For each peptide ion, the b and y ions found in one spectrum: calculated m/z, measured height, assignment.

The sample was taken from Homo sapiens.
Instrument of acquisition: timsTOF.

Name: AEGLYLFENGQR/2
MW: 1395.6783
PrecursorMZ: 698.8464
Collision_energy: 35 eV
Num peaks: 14
201.0870 27 b2
258.1085 100 b3
360.1990 23 y3
371.1925 39 b4
474.2419 34 y4
534.2559 39 b5
603.2845 62 y5
750.3529 82 y6
794.4083 23 b7
863.4370 46 y7
1026.5004 40 y8
1094.5153 14 b10
1139.5844 22 y9
1196.6058 21 y10

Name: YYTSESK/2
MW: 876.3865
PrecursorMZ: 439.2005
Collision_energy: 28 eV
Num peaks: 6
234.1448 48 y2
327.1339 36 b2
363.1874 44 y3
450.2195 100 y4
551.2672 91 y5
714.3304 62 y6

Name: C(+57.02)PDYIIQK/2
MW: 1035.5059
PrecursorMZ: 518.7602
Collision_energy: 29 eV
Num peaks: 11
275.1714 77 y2
373.1176 39 b3
388.2554 42 y3
501.3395 47 y4
536.1810 44 b4
649.2650 71 b5
664.4028 58 y5
762.3491 20 b6
779.4298 100 y6
876.4825 51 y7
890.4077 24 b7

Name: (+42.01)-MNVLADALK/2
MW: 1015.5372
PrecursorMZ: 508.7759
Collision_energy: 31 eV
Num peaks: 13
260.1969 39 y2
288.1013 22 b2
331.2340 34 y3
387.1697 51 b3
446.2609 18 y4
500.2537 18 b4
517.2980 100 y5
571.2908 18 b5
630.3821 17 y6
686.3178 18 b6
729.4505 64 y7
757.3549 13 b7
843.4935 21 y8